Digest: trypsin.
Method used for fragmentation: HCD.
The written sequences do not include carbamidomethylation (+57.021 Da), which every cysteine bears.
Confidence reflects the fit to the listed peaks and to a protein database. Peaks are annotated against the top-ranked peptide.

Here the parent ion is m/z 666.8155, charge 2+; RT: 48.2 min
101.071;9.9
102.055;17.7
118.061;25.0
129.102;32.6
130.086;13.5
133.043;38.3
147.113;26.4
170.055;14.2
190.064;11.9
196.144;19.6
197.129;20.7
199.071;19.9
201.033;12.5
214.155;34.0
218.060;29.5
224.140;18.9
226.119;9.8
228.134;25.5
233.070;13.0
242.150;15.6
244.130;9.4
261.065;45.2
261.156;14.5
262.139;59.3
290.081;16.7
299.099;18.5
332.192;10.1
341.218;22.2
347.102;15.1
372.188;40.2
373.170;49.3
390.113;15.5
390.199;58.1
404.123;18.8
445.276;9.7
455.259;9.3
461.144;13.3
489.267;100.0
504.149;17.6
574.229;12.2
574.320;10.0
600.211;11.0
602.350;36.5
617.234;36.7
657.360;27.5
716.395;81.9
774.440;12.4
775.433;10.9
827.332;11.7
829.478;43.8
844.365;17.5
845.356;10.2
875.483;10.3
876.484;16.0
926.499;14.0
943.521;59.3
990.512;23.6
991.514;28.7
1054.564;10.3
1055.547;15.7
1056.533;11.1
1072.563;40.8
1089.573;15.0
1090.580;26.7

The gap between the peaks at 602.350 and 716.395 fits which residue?
The spacing of 114.045 matches asparagine (N), whose residue mass is 114.043.

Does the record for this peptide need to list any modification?
Yes, list carbamylation on the N-terminus.

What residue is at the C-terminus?
K, lysine.

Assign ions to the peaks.
147.11	y1
262.14	y2
390.20	y3
489.27	y4
602.35	y5
716.40	y6
829.48	y7
943.52	y8
1072.56	y9
261.07	b2
504.15	b4
617.23	b5
844.37	b7
129.10	y1-H2O
130.09	y1-NH3
244.13	y2-H2O
372.19	y3-H2O
373.17	y3-NH3
926.50	y8-NH3
1054.56	y9-H2O
1055.55	y9-NH3
600.21	b5-NH3
827.33	b7-NH3
233.07	a2
228.13	internal NL
290.08	internal CE
341.22	internal LNI
404.12	internal CEN
455.26	internal NLNI
101.07	Imm-Q
102.06	Imm-E
133.04	Imm-C(cam)

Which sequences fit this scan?
(+43.01)-GCENLNIVQDK
Confidence: 99%
Other contenders: none found

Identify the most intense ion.
The ion at m/z 489.267 is y4, corresponding to the last 4 residues (VQDK), charge 1+.

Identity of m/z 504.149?
mz=504.149; ion=b4; description=the first 4 residues (GCEN), charge 1+

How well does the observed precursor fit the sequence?
Computed m/z 666.8143, giving +1.9 ppm error.